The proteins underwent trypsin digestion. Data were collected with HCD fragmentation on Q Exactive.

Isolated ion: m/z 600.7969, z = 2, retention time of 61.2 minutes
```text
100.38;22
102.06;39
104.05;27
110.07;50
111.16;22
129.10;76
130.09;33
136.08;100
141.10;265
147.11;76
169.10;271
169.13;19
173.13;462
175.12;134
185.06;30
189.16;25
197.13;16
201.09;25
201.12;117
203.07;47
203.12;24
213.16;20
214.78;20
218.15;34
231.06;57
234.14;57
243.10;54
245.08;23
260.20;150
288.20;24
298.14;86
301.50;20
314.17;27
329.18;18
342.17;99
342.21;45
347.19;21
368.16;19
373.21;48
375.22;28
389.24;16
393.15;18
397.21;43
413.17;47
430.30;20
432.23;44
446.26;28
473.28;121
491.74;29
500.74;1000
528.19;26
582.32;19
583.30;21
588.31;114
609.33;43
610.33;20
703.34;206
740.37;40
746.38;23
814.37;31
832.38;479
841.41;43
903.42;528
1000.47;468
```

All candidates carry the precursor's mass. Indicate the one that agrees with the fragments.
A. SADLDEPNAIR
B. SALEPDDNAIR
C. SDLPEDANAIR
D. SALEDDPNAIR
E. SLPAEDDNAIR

The answer is E. b and y ions with a match: 3 for A, 5 for B, 4 for C, 3 for D and 10 for E.

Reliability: confident, 99%
Annotated peaks:
- 102.06: imm(E)
- 141.10: int(PA-28)
- 169.10: int(PA)
- 173.13: a2
- 175.12: y1
- 201.09: int(AE)
- 201.12: b2
- 203.07: int(DD-28)
- 231.06: int(DD)
- 245.08: int(ED)
- 288.20: y2
- 298.14: int(PAE)
- 413.17: int(PAED)
- 473.28: y4
- 491.74: y9-18(2+)
- 500.74: y9(2+)
- 528.19: int(PAEDD)
- 588.31: y5
- 703.34: y6
- 814.37: y7-18
- 832.38: y7
- 903.42: y8
- 1000.47: y9